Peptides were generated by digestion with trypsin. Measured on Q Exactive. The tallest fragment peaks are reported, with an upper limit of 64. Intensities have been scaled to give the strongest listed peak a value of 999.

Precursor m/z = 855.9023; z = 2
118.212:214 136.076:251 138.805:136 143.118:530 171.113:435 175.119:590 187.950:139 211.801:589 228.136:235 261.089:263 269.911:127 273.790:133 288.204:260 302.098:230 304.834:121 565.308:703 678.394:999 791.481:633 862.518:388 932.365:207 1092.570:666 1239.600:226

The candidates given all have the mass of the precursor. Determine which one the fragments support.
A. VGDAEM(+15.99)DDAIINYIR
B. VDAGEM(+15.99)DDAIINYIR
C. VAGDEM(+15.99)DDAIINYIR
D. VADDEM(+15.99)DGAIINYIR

Answer: C
b and y ion matches: 8 for A, 8 for B, 10 for C and 7 for D.

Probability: 0.99
Fragment ions:
y1: 175.119
y2: 288.204
y4: 565.308
y5: 678.394
y6: 791.481
y7: 862.518
y9: 1092.570
y10: 1239.600
b2: 171.113
b3: 228.136
a2: 143.118
internal GDE: 302.098
Imm-Y: 136.076